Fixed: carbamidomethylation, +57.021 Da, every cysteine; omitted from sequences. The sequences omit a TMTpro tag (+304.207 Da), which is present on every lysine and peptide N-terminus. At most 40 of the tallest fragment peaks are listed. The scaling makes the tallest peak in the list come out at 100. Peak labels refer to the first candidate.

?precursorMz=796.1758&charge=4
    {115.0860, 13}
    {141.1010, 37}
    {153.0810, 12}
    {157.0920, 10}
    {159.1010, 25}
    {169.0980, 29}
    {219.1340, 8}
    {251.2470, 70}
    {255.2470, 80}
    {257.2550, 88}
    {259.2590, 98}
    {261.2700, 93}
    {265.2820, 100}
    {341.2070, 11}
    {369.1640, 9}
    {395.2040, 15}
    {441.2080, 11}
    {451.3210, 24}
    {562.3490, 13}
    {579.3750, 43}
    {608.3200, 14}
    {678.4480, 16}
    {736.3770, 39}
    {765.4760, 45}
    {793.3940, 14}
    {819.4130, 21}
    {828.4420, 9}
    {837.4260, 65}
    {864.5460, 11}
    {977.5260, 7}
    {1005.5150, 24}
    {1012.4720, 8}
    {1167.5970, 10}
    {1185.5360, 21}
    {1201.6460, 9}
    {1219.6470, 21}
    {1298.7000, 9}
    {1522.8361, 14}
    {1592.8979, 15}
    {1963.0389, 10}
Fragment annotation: 441.2080 = int PQSQ, 451.3210 = y1, 562.3490 = y2-NH3, 579.3750 = y2, 608.3200 = b3, 678.4480 = y3, 736.3770 = b4, 765.4760 = y4, 819.4130 = b5-H2O, 837.4260 = b5, 864.5460 = y5, 977.5260 = a7, 1005.5150 = b7, 1201.6460 = b9-H2O, 1219.6470 = b9, 1298.7000 = b10-H2O, 1522.8361 = y12, 1963.0389 = y16
Top candidate: DSTQTPAITPQSQPATTNSSVSVQK (strong)
Modifications: only the fixed ones | Matched intensity: 34% | Bonds covered: 11 of 24 | Taxon: Cricetulus griseus | Observed mass: 3180.674 Da | Residues the ladder does not order: D1-T3, P6-A7, I8-T9, P10-Q13, P14-S20

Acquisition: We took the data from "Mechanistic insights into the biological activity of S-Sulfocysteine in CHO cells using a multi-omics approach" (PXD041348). The sample was sourced from Cricetulus griseus. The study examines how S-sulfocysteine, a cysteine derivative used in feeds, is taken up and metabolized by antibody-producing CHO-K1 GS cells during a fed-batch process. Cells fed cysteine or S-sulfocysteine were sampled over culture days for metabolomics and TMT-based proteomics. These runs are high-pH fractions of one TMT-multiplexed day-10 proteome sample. Sample conditions: run type: fraction series; strain: CHO-K1 GS; material: cells; extract: tryptic peptides, high pH reversed-phase fraction; fraction: fraction 3. The sample was digested using trypsin. Measured on timsTOF Pro.